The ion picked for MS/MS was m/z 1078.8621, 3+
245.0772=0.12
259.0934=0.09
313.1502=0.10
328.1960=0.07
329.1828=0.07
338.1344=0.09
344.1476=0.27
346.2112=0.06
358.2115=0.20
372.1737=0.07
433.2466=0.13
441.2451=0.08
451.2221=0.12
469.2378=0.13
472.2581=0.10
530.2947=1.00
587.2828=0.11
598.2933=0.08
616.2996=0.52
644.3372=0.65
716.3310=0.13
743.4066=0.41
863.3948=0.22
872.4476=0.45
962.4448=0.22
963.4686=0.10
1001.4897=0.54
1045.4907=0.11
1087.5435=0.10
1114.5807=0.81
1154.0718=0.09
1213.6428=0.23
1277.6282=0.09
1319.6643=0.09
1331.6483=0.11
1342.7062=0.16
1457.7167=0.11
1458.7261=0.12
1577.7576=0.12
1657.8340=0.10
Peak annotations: y5+ 530.2947; y10+ 1114.5807; y6+ 644.3372; y9+ 1001.4897; b5+ 616.2996; y8+ 872.4476; y7+ 743.4066; internal VDE 344.1476; y11+ 1213.6428; internal PLF 358.2115; y12+ 1342.7062; y4+ 433.2466; b4+ 469.2378; internal PFNLDE 716.3310; b4-H2O+ 451.2221; b13+ 1577.7576; y13+ iso1 1458.7261; internal DE 245.0772; y13+ 1457.7167; internal PFNLD 587.2828; internal PSQ 313.1502; y15+ 1657.8340; internal PFNL 472.2581; b9+ 1087.5435; b2+ 259.0934; b3-H2O+ 338.1344; b5-H2O+ 598.2933; y3-NH3+ 329.1828; y3+ 346.2112
Possible identities:
  EEPLFPFNLDEFVTVDEVIEEVNPSQAK | 0.99
Formula: C147H220N32O50
Calculated mass: 3233.5656 Da
Precursor mass error: -0.4 ppm
Matched intensity: 85%
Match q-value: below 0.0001
From protein: Zinc finger protein 638 (ZNF638, Q14966)
Residues: 1530-1557
Neutral mass: 3233.564 Da
Residues the ladder does not order: P3-L4, P6-L9, D10-V13, T14-V15, Q26-K28

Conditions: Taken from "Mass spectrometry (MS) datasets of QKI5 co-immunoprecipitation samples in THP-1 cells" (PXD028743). The sample material stems from Homo sapiens. Recorded for this sample: strain: THP-1; material: nuclear lysate; treatment: anti-QKI5 immunoprecipitation. Digestion of the proteins employed trypsin. Mass spectrometer: Q Exactive. Fragmentation method: HCD.